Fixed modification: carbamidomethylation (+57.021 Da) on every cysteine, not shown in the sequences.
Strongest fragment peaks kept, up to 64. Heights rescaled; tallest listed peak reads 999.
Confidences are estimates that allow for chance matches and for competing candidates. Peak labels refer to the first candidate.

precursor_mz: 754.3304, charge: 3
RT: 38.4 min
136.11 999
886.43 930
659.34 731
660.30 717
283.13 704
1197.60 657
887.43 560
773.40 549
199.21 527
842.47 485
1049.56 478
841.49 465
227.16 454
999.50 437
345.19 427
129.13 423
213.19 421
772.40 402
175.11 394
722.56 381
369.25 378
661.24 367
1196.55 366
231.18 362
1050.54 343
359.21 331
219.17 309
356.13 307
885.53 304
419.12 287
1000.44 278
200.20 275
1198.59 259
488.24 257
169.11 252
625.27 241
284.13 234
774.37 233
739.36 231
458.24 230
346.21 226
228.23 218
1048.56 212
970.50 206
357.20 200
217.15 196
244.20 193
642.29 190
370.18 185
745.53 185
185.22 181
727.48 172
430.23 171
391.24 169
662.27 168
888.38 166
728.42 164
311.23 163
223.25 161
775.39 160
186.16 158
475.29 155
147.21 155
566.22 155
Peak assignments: y1 +R = 175.11; y3 +SP = 359.21; y4 +E = 488.24; y5 +H = 625.27; y6 +N = 739.36; y7 +F = 886.43; y8 +L = 999.50; y11^2 +NGI = 642.29; y12^2 +C = 722.56; b2 +ES = 217.15; b4-H2O = 419.12; b5-H2O or b10-H2O^2 = 566.22; Y immonium = 136.11; y8+i = 1000.44
Likeliest peptide: ESYGM[Oxidation]YACNGILFNHESPR [99%]
PTMs: oxidation on M5; Formula: C97H141N27O32S2; Precursor error: +0.7 ppm; Explained intensity: 25%; Bond coverage: 10 of 18; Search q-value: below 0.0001; Protein: GDP-mannose 4,6-dehydratase (gmd, P0AC90); Location: 173-191; Observed mass: 2259.969 Da

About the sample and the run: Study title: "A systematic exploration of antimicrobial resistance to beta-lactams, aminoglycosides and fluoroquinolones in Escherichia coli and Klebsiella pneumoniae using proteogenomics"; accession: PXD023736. Sample source (organism): Escherichia coli. Clinical Escherichia coli and Klebsiella pneumoniae isolates were profiled by whole genome sequencing, broth microdilution susceptibility testing and shotgun proteomics to see which antimicrobial resistance proteins can be detected by LC-MS/MS and explain resistance to beta-lactams, aminoglycosides and fluoroquinolones. Protein abundances, including porins, were compared between resistant and susceptible isolates. Overnight Mueller-Hinton II broth cultures pelleted; lysis in deoxycholate buffer with heat and sonication, reduction, alkylation, acetone precipitation, trypsin digestion; nano-LC C18 90-min gradient, Orbitrap Fusion Lumos DDA, HCD with ion trap MS/MS. Recorded for this sample: material: cell pellet; medium: Mueller-Hinton II broth; time: overnight culture. Digestion: trypsin. Tandem mass spectra were obtained on Orbitrap Fusion Lumos by means of HCD fragmentation. Fragment m/z values are accurate only to about 0.5.